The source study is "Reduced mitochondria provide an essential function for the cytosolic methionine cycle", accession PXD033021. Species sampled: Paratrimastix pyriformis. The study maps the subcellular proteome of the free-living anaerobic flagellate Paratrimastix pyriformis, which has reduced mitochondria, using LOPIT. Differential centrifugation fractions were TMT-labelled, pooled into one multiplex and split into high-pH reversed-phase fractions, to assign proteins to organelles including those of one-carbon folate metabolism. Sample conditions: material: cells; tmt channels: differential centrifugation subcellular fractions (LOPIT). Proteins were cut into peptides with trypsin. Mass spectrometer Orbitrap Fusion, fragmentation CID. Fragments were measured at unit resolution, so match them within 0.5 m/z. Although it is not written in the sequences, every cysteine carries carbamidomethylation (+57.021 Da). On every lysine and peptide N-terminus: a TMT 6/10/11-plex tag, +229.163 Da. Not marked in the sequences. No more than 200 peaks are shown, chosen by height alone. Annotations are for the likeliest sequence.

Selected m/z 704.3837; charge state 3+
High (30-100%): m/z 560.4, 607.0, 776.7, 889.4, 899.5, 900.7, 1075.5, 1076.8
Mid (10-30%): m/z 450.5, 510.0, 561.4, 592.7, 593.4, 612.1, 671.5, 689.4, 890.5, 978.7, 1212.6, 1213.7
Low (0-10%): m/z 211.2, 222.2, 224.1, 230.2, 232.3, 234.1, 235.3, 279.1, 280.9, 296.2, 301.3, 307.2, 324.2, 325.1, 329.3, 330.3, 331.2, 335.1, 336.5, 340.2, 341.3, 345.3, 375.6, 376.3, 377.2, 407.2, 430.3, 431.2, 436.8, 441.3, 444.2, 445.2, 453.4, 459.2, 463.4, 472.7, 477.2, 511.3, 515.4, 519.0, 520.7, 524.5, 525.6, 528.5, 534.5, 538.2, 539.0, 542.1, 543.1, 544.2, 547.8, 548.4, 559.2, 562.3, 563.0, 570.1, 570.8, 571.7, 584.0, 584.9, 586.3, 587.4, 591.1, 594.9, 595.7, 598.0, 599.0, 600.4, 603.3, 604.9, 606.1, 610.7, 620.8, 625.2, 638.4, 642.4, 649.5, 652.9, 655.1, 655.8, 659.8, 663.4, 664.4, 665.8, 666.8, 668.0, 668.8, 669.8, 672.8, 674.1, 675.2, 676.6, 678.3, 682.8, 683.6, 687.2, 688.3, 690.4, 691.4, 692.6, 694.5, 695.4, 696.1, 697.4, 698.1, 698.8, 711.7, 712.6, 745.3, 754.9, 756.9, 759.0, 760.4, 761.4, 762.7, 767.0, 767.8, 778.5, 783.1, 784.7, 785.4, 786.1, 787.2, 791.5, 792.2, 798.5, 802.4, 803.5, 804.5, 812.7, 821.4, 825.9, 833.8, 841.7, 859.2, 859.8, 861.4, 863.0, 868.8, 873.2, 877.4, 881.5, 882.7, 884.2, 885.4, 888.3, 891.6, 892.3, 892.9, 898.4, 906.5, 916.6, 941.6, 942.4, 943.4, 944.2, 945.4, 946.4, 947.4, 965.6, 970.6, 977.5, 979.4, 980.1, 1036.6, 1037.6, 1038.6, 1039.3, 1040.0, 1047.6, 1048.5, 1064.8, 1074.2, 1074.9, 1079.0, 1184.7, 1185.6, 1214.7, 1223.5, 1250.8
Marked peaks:
| m/z | ion |
|---|---|
| 329.3 | b1 |
| 376.3 | y1 |
| 377.2 | y1+i |
| 430.3 | b2 |
| 450.5 | y6^2 |
| 463.4 | y2 |
| 510.0 | y7-H2O^2 |
| 519.0 | y7^2 |
| 538.2 | b7^2 |
| 560.4 | y3 |
| 561.4 | y3+i |
| 600.4 | b4 |
| 607.0 | b8^2 |
| 612.1 | y8^2 |
| 689.4 | y4 |
| 690.4 | y4+i |
| 760.4 | b5 |
| 761.4 | b5+i |
| 776.7 | b11^2 |
| 802.4 | y5 |
| 889.4 | b6 |
| 890.5 | b6+i |
| 899.5 | y6 |
| 900.7 | y6+i |
| 1075.5 | b7 |
| 1212.6 | b8 |
Best candidate: VTIGCEWHPIEPSK
Estimated confidence: 99%
Molecular formula: C90[13C]8H153N21[15N]2O26S; Monoisotopic mass: 2110.1287 Da; Mass error: +0.3 ppm; Intensity explained: 61%; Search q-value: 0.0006; Species: Paratrimastix pyriformis; Measured neutral mass: 2110.129 Da